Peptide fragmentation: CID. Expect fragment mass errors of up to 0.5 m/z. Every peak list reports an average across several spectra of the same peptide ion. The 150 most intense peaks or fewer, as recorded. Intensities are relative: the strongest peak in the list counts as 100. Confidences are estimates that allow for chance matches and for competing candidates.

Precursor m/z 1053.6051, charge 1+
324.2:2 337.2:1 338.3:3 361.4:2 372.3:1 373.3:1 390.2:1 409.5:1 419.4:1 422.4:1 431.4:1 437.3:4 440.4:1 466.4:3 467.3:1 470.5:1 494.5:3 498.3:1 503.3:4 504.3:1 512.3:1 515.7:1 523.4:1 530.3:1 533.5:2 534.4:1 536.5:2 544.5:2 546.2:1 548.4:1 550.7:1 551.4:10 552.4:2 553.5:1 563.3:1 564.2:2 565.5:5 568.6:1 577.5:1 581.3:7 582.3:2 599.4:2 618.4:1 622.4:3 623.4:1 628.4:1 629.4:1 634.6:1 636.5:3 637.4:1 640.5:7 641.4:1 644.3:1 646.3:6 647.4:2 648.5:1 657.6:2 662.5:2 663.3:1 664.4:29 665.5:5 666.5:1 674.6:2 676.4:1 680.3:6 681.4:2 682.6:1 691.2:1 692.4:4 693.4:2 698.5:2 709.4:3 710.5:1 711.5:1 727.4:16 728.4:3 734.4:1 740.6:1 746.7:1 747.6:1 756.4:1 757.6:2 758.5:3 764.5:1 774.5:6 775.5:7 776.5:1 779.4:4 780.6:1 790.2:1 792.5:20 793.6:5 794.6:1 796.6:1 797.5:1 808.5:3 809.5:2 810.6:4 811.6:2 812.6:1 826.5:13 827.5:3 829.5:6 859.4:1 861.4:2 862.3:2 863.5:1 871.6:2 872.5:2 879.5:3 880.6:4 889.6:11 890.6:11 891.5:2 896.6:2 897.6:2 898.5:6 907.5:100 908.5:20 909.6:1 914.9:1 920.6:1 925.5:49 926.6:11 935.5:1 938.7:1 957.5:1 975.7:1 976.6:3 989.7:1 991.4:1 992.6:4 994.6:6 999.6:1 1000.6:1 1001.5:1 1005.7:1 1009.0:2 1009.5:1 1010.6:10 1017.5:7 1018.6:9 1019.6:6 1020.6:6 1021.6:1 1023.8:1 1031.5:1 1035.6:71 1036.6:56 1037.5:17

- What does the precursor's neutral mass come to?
  That works out to 1052.598 Da: (m/z − 1.00728) × 1.

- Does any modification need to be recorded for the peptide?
  No modification to report.

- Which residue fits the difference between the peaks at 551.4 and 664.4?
  A difference of 113.0 is observed; it matches leucine or isoleucine (L/I), residue mass 113.1.

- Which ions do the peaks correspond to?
  y6 at 727.4, y7 at 826.5, y8 at 925.5, b5 at 551.4, b6 at 664.4, b7 at 792.5, b8 at 907.5, b7-H2O at 774.5, b8-H2O at 889.6, precursor-H2O at 1035.6, b5 13C at 552.4, b6 13C at 665.5, y6 13C at 728.4, b7 13C at 793.6, y7 13C at 827.5, b8 13C at 908.5, y8 13C at 926.6

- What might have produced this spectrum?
  KVVSHLQDK
How sure: confident

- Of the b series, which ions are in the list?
  b5, b6, b7 and b8.